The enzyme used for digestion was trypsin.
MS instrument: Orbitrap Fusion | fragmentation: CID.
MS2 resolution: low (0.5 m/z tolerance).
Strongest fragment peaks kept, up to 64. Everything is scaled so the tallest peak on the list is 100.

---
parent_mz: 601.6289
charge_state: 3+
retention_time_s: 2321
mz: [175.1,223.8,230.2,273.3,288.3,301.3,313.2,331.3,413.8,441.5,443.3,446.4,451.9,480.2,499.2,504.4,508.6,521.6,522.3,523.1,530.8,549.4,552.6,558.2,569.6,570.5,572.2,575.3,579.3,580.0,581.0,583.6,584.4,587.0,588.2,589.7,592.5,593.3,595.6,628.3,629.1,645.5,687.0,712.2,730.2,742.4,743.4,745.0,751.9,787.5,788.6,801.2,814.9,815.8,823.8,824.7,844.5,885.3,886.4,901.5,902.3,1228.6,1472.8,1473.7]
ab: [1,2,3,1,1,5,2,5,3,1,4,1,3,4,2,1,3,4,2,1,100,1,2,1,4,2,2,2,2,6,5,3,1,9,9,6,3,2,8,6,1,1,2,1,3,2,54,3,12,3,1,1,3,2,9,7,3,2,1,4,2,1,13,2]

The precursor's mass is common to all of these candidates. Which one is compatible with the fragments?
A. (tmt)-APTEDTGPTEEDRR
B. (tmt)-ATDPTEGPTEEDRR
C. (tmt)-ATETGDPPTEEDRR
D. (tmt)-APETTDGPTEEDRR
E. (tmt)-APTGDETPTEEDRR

Answer: A

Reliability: 99%
Annotation:
  530.8 y9++
  743.4 b5
  1472.8 b12
  751.9 y13++
  588.2 y10++
  595.6 p-H2O+++
  628.3 b4
  301.3 b1
  331.3 y2
  480.2 y8++
  901.5 b7
  787.5 y6-H2O
  814.9 b13++
  844.5 b6
  1473.7 b12 isotope
  579.3 y10-H2O++
  575.3 y4
  788.6 y6-H2O isotope
  1228.6 b10